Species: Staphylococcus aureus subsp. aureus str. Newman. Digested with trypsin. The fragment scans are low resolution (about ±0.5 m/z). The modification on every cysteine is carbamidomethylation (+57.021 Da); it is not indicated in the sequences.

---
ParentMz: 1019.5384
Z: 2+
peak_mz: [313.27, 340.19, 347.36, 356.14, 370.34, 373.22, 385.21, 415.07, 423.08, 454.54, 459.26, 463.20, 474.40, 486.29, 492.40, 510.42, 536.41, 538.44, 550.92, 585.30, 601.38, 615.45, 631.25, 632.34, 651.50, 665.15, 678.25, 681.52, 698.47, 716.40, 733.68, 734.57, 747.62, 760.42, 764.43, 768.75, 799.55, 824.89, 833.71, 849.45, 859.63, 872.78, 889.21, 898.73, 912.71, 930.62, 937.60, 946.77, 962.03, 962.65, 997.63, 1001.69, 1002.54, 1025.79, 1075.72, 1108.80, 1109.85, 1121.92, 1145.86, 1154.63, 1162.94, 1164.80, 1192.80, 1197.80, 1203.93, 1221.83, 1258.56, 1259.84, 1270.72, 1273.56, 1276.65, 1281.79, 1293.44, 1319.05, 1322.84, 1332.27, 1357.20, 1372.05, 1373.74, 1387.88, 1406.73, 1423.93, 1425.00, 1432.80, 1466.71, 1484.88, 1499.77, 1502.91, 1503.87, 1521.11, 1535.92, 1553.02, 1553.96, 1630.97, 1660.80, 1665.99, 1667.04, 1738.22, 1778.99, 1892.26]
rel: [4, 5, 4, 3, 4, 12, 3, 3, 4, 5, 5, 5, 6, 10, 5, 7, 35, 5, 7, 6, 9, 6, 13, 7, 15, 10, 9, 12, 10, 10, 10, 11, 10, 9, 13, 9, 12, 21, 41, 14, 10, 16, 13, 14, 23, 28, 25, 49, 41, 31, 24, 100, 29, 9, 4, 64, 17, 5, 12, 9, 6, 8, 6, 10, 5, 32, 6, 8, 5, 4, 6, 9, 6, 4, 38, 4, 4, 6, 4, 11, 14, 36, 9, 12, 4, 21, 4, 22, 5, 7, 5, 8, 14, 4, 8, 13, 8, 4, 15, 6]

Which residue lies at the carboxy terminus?
K (lysine).

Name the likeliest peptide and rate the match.
* DKEIETTLSQNKDYLIK, 0.99

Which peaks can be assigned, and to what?
b3-NH3 = 356.14; b3 = 373.22; b4 = 486.29; y4 = 536.41; b5 = 615.45; y5 = 651.50; b6-H2O = 698.47; b6 = 716.40; b7-H2O = 799.55; y14²⁺ or b14²⁺ = 833.71; y15-H2O²⁺ = 889.21; b8 = 930.62; b16²⁺ = 946.77; y16²⁺ = 962.03; y9 = 1108.80; y9 13C = 1109.85; y10-H2O = 1203.93; y10 = 1221.83; b11 = 1259.84; y11 = 1322.84; b12 = 1387.88; y12 = 1423.93; y12 13C = 1425.00; b13-H2O = 1484.88; b13 = 1502.91; b13 13C = 1503.87; y13-NH3 = 1535.92; y13 = 1553.02; y14 = 1665.99; y14 13C = 1667.04; b15 = 1778.99

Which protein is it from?
Valine--tRNA ligase (valS, A6QHJ8), residues 756 to 772.

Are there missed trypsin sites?
2, on the C-terminal side of K2 and K12.